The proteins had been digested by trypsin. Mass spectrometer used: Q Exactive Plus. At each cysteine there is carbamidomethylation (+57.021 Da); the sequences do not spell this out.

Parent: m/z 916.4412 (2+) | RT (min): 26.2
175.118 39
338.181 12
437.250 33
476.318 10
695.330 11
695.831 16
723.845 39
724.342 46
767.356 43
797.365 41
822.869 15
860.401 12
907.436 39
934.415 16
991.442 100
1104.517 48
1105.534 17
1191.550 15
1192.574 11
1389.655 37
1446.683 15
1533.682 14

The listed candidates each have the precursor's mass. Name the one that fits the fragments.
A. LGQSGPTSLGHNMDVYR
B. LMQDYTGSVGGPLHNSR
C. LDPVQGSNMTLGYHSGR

Pick A, LGQSGPTSLGHNMDVYR. Matched b and y ions stand at 14 for A, 1 for B and 1 for C.

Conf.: firm
Peak assignments: y1+ at 175.118, y2+ at 338.181, y3+ at 437.250, y12++ at 695.330, y12++ 13C at 695.831, y13++ at 723.845, y13++ 13C at 724.342, y14++ at 767.356, y6+ at 797.365, y15-NH3++ at 822.869, precursor-H2O++ at 907.436, y7+ at 934.415, y8+ at 991.442, y9+ at 1104.517, y10+ at 1191.550, y12+ at 1389.655, y13+ at 1446.683, y14+ at 1533.682